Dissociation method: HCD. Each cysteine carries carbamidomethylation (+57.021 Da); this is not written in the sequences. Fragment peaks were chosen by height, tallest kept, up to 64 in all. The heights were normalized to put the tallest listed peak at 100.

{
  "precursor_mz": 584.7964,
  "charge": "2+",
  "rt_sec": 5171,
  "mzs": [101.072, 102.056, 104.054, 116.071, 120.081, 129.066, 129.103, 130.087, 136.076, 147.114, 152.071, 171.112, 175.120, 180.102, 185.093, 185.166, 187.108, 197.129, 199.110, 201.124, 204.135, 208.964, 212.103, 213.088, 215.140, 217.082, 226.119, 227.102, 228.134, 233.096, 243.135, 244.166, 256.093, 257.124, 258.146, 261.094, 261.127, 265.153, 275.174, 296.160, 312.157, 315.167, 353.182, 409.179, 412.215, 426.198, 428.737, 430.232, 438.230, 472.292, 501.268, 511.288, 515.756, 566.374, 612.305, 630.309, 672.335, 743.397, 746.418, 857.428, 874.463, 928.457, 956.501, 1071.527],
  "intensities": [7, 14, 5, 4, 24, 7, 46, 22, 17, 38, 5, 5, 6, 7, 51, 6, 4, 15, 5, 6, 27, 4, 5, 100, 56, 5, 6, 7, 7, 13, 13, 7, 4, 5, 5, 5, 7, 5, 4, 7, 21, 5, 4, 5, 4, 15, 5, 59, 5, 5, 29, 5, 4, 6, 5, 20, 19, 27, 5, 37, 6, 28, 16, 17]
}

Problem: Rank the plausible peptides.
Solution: PDVNLEAPEGK
Estimated probability: 99%
Competing matches: none

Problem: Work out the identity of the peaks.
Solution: y(1)+ 147.114, y(2)+ 204.135, y(4)+ 430.232, y(5)+ 501.268, y(6)+ 630.309, y(7)+ 743.397, y(8)+ 857.428, y(9)+ 956.501, y(10)+ 1071.527, b(2)+ 213.088, b(3)+ 312.157, b(4)+ 426.198, y(1)-H2O+ 129.103, y(1)-NH3+ 130.087, y(2)-NH3+ 187.108, y(3)-H2O+ 315.167, y(4)-H2O+ 412.215, y(6)-H2O+ 612.305, b(4)-NH3+ 409.179, a(2)+ 185.093, internal-PE-CO 199.110, internal-LE-CO 215.140, internal-PE 227.102, internal-NL 228.134, internal-LE 243.135, immonium E 102.056

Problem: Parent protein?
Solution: Neuroblast differentiation-associated protein AHNAK (AHNAK, Q09666), residues 1551 to 1561.

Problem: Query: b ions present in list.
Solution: b2, b3 and b4.